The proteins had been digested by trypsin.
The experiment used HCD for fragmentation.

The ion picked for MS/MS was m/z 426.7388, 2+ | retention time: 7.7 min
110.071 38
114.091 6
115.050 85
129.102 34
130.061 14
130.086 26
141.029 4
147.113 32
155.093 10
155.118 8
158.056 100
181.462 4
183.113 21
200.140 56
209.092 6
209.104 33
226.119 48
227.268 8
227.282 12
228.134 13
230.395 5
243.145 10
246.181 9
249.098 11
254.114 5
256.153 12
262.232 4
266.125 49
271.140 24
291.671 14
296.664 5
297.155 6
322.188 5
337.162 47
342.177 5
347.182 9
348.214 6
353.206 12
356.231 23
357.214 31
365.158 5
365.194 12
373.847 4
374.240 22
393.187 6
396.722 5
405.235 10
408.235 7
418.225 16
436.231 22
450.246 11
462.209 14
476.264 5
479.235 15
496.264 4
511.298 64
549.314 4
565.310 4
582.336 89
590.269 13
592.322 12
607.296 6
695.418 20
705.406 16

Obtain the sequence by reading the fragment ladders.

For precursor m/z 426.7388 and charge 2+: neutral mass 851.463 Da.

y series read C-terminus first; origin at water plus a proton (19.018):
y1 147.113: +128.095 = K
y2 246.181: +99.068 = V
y3 374.240: +128.059 = Q
y4 511.298: +137.058 = H
y5 582.336: +71.038 = A
y6 695.418: +113.082 = L/I
The whole peptide (MH+) lies 157.05 above the last y ion, matching N with the terminal +43.01

b ladder from the N-terminus, baseline proton = 1.007:
b1 158.056: +157.049 = N with the terminal +43.01
b2 271.140: +113.084 = L/I
b3 342.177: +71.037 = A
b4 479.235: +137.058 = H
b5 607.296: +128.061 = Q
Mass difference, last b ion to MH+ minus H2O: 227.16 = perhaps K + V (order unknown)

The spectrum matches [Carbamyl]-NIAHQVK, whose calculated mass is 851.461 Da. Note that the steps do not separate L from I.

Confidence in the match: probable, 85%
What each peak is:
ion	m/z
immonium H	110.07
y1-H2O	129.10
a1	130.06
y1-NH3	130.09
y1	147.11
b1	158.06
internal-QV-CO	200.14
internal-AH	209.10
internal-QV	228.13
a2	243.15
y2	246.18
b2-NH3	254.11
y4 2+	256.15
internal-HQ	266.13
b2	271.14
y5 2+	291.67
internal-IAH	322.19
internal-AHQ	337.16
b3	342.18
y6 2+	348.21
y3-H2O	356.23
y3-NH3	357.21
internal-HQV	365.19
y3	374.24
parent-NH3 2+	418.23
internal-AHQV	436.23
internal-IAHQ	450.25
b4-NH3	462.21
b4	479.24
y4	511.30
y5-NH3	565.31
y5	582.34
b5-NH3	590.27
b5	607.30
y6	695.42